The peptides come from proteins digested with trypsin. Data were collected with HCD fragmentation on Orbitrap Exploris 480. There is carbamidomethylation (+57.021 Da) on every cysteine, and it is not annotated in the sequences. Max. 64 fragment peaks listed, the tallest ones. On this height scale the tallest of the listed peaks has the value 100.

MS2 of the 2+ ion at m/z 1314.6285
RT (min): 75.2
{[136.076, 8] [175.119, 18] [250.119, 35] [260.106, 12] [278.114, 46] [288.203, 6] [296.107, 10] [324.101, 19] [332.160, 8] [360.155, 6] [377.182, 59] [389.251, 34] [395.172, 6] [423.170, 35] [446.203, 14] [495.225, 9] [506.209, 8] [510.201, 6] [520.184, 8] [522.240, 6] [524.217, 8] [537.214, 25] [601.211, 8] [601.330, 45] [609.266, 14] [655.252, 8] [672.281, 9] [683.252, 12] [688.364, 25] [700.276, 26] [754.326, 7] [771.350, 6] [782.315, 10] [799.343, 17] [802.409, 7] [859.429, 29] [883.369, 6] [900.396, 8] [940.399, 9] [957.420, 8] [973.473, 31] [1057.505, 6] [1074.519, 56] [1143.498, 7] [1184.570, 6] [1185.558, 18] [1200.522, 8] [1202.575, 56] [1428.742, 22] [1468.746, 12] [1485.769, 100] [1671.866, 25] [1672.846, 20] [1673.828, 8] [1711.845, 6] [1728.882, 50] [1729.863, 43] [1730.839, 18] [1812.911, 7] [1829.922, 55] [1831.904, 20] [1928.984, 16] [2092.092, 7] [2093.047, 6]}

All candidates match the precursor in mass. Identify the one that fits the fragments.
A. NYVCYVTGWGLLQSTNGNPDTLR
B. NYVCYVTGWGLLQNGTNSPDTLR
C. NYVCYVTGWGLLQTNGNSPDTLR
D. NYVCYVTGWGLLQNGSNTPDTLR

NYVCYVTGWGLLQTNGNSPDTLR, labeled C.

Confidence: confident
Assigned peaks:
* 1485.769 = y14
* 377.182 = b3
* 1074.519 = y10
* 1202.575 = y11
* 1829.922 = y17
* 1728.882 = y16
* 278.114 = b2
* 601.330 = y5
* 250.119 = a2
* 423.170 = internal YVC
* 389.251 = y3
* 973.473 = y9
* 859.429 = y8
* 700.276 = b5
* 688.364 = y6
* 1671.866 = y15
* 537.214 = b4
* 1428.742 = y13
* 324.101 = internal CY
* 175.119 = y1
* 1185.558 = y11-NH3
* 799.343 = b6
* 1928.984 = y18
* 1468.746 = y14-NH3
* 260.106 = b2-H2O
* 683.252 = b5-NH3
* 782.315 = b6-NH3
* 296.107 = internal CY-CO
* 672.281 = a5
* 940.399 = b8-NH3
* 524.217 = internal CYVT
* 1200.522 = b10
* 136.076 = Y immonium
* 900.396 = b7
* 957.420 = b8
* 520.184 = b4-NH3
* 802.409 = y7
* 1812.911 = y17-NH3
* 1143.498 = b9
* 1184.570 = y11-H2O
* 522.240 = internal VCYV
* 288.203 = y2
* 771.350 = a6
* 1057.505 = y10-NH3
* 360.155 = b3-NH3
* 1711.845 = y16-NH3
* 883.369 = b7-NH3